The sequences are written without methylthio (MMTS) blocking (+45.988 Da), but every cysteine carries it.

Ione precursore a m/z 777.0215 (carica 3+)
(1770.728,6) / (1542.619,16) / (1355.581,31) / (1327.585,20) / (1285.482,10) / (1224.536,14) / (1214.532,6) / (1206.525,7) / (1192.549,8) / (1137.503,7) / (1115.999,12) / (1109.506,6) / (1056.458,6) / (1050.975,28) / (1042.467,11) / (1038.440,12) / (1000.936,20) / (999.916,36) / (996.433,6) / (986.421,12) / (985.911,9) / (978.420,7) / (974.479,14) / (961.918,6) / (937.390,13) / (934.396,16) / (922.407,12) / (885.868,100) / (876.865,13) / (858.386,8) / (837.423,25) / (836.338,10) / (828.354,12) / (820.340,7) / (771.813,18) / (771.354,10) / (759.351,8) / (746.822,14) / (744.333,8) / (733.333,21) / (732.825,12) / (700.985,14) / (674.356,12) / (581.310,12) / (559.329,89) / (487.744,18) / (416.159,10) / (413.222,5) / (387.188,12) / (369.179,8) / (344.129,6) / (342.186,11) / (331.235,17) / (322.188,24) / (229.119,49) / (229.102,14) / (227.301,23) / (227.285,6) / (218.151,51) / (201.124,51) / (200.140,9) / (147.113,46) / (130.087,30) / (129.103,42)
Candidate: VETGVEQGDTVSMHYDPMIAK with a sodium ion in place of a proton (+21.982 Da) (unlocalised) (90%)
Observed mass: 2328.043 Da
Ions assigned: y1-H2O (129.10), y1-NH3 (130.09), y1 (147.11), y2-H2O (200.14), a2 (201.12), y2 (218.15), int(PM) (229.10), b2 (229.12), y3 (331.24), int(PMI) (342.19), int(DPM) (344.13), b4-H2O (369.18), b4 (387.19), int(PMIA) (413.22), int(HYD) (416.16), y8²⁺ (487.74), y5 (559.33), y6 (674.36), y19³⁺ (700.99), b14²⁺ (746.82), p-NH3³⁺ (771.35), b15²⁺ (828.35), y7 (837.42), b16-H2O²⁺ (876.87), b16²⁺ (885.87), y16²⁺ (922.41), b17²⁺ (934.40), b9 (937.39), y8 (974.48), b18²⁺ (999.92), b10 (1038.44), y19-NH3²⁺ (1042.47), y19²⁺ (1050.98), b19²⁺ (1056.46), a11 (1109.51), b11 (1137.50), y10 (1192.55), b12-H2O (1206.53), b12 (1224.54), a13 (1327.59), b13 (1355.58), b16 (1770.73)

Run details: The sample material stems from Arabidopsis thaliana. The protein sample was treated with trypsin for digestion. The spectra come from Orbitrap Exploris 480, and fragmentation was by HCD.